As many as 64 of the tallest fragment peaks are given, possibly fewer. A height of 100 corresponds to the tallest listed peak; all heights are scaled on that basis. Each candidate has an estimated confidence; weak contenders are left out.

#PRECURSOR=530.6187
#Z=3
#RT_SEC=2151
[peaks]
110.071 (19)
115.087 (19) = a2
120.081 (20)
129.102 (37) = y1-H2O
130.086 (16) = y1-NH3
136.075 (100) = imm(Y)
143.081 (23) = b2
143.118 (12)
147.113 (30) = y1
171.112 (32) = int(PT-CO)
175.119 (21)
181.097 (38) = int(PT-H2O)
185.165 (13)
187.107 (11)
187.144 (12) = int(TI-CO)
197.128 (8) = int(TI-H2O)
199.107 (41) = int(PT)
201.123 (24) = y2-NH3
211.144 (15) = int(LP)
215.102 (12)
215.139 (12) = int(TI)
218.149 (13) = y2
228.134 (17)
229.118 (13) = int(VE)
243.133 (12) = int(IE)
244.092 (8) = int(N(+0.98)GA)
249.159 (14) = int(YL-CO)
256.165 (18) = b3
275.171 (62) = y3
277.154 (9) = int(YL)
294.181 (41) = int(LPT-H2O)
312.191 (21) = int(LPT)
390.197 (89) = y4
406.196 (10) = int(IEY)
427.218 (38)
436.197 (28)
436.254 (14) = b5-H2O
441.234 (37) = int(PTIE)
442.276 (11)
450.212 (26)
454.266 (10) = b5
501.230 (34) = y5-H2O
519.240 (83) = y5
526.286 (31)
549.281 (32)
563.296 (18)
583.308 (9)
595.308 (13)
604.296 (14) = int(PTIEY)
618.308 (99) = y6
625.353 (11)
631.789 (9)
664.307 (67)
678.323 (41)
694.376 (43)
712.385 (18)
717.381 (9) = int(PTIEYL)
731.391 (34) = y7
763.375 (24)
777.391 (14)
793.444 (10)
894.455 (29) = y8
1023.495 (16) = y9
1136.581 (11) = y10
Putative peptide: AALPTIEYLVEN(+0.98)GAK, confident
Formula: C72H116N16O24
Calculated mass: 1588.8348 Da
Precursor error: -0.4 ppm
Share of listed intensity explained: 66%
Bonds covered: 12 of 14
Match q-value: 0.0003
Protein match: Phosphoglycerate kinase (pgk, B5Y8I0)
Protein's organism: Coprothermobacter proteolyticus
Order not fixed by the main ion series: P4-T5

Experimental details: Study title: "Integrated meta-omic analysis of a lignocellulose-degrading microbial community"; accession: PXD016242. Experimental condition: organism: SEM1b microbial consortium (Ruminiclostridium thermocellum, Coprothermobacter proteolyticus, Methanothermobacter thermautotrophicus and others); material: cells from culture; medium: spruce cellulose medium; time: 18 h. Proteins were subjected to digestion with trypsin. The spectra come from Q Exactive, and fragmentation was by HCD.